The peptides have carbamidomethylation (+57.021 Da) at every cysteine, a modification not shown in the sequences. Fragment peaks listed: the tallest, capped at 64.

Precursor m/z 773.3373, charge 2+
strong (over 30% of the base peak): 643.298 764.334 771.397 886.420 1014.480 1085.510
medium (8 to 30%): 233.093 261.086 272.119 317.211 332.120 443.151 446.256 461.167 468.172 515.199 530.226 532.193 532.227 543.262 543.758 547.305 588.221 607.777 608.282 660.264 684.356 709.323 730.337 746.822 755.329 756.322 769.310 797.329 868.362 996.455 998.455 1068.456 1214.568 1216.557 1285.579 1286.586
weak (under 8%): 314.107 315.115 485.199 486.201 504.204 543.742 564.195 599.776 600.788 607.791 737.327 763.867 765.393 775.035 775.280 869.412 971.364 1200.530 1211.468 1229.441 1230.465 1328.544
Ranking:
* EMAEAQDSHTEVAK: 99%
Modifications: none
Molecular formula: C62H100N18O26S
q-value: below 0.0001
Precursor neutral mass: 1544.660 Da
Termini: one end was not made by the enzyme
Ion assignments: precursor-H2O++ = 764.334 | y8 = 886.420 | y7 = 771.397 | y9 = 1014.480 | y10 = 1085.510 | y12++ = 643.298 | b4 = 461.167 | b3 = 332.120 | y6 = 684.356 | b4-H2O = 443.151 | b5 = 532.193 | b6 = 660.264 | b2 = 261.086 | y10++ isotope = 543.758 | y12 = 1285.579 | a2 = 233.093 | y10++ = 543.262 | y5 = 547.305 | y11 = 1214.568 | y4 = 446.256 | y9-H2O = 996.455 | y3 = 317.211 | b7 = 775.280 | y8-NH3 = 869.412 | b11-H2O = 1211.468 | y11++ = 607.791 | b12 = 1328.544

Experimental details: The sample: organism: Macaca fascicularis; material: sperm. The peptides come from proteins digested with trypsin. Note that the instrument was timsTOF Pro.